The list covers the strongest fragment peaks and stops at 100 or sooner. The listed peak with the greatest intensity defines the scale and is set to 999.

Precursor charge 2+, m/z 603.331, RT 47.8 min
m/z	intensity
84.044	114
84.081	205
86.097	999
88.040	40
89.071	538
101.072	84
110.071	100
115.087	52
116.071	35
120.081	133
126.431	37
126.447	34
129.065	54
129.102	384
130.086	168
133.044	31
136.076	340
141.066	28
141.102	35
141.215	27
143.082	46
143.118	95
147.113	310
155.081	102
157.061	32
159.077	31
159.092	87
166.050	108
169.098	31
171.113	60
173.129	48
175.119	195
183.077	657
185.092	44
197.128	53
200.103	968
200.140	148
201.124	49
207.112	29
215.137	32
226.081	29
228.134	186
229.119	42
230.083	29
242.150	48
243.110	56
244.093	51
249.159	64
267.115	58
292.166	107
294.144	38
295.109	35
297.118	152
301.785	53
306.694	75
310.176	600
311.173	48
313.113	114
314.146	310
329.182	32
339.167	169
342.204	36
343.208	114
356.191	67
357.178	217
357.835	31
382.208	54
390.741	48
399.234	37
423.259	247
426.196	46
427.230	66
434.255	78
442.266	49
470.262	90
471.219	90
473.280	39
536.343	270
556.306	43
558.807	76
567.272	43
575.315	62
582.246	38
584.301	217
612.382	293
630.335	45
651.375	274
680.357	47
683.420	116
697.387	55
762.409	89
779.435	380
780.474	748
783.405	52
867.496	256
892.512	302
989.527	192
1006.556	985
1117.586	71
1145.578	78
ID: AQNLQDLIYK (confidence 0.99)
Mods: none
Formula: C54H88N14O17
Monoisotopic mass: 1204.6452 Da
Matched intensity: 64%
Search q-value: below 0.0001
Protein: Structural maintenance of chromosomes protein (SMACR_00874, A0A8S9A6S5)
Organism: Sordaria macrospora
Observed mass: 1204.647 Da
Order not shown by the fragments: A1-Q2
Interpreted peaks:
ion	m/z
immonium L/I	86.10
y8	1006.56
b2	200.10
b2-NH3	183.08
y2	310.18
y1-H2O	129.10
y6	779.44
immonium Y	136.08
y1	147.11
b3	314.15
y7	892.51
y5	651.38
y4	536.34
y3	423.26
int LQD	357.18
immonium K-NH3	84.08
y8-NH3	989.53
int NL	228.13
y1-NH3	130.09
b3-NH3	297.12
int NL-CO	200.14
immonium Q-NH3	84.04
y2-H2O	292.17
int LQDL	470.26
int NLQD	471.22
y6-NH3	762.41
immonium Q	101.07
y9-H2O++	558.81
y9-NH3	1117.59
int QNL	356.19
b4	427.23
int QN	243.11
b7	783.41
int QD	244.09
int DL-CO	201.12
int LQ	242.15
int DL	229.12
immonium D	88.04
a4	399.23
int DLI	342.20

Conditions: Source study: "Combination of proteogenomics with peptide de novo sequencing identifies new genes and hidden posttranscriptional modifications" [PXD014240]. Origin (species): Sordaria macrospora. Sample details: strain: R19027 (wild type); genotype: wild type; genome: PRJNA391581; material: mycelium; time: 7 days; medium: BMM liquid medium; method: trypsin digestion, pH 8. The sample was digested using trypsin.